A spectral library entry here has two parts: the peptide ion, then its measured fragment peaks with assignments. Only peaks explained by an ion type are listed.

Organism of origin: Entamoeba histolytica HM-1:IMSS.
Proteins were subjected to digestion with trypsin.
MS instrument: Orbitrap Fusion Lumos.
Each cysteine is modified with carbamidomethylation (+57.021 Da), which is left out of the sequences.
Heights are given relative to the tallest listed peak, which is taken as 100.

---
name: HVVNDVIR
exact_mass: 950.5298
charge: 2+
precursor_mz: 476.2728
Mz: [110.071,158.093,175.119,209.140,237.135,318.192,329.146,387.271,428.213,565.273,616.340,715.408,814.476]
abundance: [86,4,23,76,45,7,6,17,5,5,14,100,52]
ion: ["imm H","y1-NH3","y1","a2","b2","b3-H2O","int VND","y3","int VVND","b5","y5","y6","y7"]
Certainty: 99%

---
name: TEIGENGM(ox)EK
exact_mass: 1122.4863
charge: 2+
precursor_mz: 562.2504
Mz: [129.102,203.103,231.098,480.213,530.255,594.254,716.320,723.293,780.318,893.401]
abundance: [7,79,100,7,8,10,37,7,75,39]
ion: ["y1-H2O","a2","b2","y4","y5-CH4SO","y5","y7-CH4SO","y6","y7","y8"]
Certainty: 99%

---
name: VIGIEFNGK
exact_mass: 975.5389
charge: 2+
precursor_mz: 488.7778
Mz: [102.055,120.081,129.102,147.113,185.165,213.160,270.180,318.177,374.185,465.249,594.288,747.361,764.392]
abundance: [15,29,11,8,100,19,9,14,9,13,14,8,62]
ion: ["imm E","imm F","y1-H2O","y1","a2","b2","b3","y3","y7-NH3 2+","y4","y5","y7-NH3","y7"]
Certainty: 99%

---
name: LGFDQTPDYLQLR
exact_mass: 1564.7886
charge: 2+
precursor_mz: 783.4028
Mz: [171.113,175.119,244.093,263.103,320.124,391.162,433.208,692.408,904.488,1005.535,1116.570,1133.595,1248.621]
abundance: [12,10,10,6,7,6,9,20,100,28,8,12,14]
ion: ["b2","y1","int DQ","int FD","int GFD","int FDQ","b4","y5","y7","y8","y9-NH3","y9","y10"]
Certainty: 99%

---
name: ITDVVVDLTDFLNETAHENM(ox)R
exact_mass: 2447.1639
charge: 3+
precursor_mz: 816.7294
Mz: [187.144,215.139,312.155,314.171,316.150,330.166,401.239,415.218,429.234,702.298,773.334,874.382,911.407,960.932,961.441,1053.468,1117.465,1166.554,1230.548]
abundance: [48,40,51,44,47,100,38,35,44,27,20,25,25,27,35,36,37,20,23]
ion: ["a2","b2","b3-H2O","int DVV","int TDV","b3","a4","int TDVV","b4","y5","y6","y7","y15 2+","y16 2+","y16 2+ isotope","y9-CH4SO","y9","y10-CH4SO","y10"]
Certainty: 99%